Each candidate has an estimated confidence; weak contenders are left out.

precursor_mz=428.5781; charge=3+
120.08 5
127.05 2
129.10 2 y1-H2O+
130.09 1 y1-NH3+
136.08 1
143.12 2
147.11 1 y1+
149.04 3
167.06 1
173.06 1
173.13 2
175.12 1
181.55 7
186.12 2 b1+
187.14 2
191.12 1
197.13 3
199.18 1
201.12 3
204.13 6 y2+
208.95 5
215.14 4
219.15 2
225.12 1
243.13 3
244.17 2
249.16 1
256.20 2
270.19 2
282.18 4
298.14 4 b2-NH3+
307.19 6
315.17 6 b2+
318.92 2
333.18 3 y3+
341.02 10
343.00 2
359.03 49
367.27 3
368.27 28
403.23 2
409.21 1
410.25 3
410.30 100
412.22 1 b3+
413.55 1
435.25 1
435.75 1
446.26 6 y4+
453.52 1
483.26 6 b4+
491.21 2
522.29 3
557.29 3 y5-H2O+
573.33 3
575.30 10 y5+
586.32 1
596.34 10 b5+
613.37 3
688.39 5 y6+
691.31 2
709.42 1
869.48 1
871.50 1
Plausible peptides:
* (cam)-KEPALLELEGK, probability 40%
* K(cam)EPALLELEGK, probability 25%
* KE(cam)PALLELEGK, probability 25%
Taxon: Mus musculus

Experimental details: The sample comes from Mus musculus. Recorded for this sample: strain: immortalized bone-marrow-derived macrophages (iBMDM); material: cells; genotype: wild type; treatment: Pam3CSK4 priming then transfected Kdo2-lipid A (double stimulation); time: 6 h priming then 24 h transfection. Proteins were proteolysed with trypsin. Setup: LTQ Orbitrap Elite, HCD.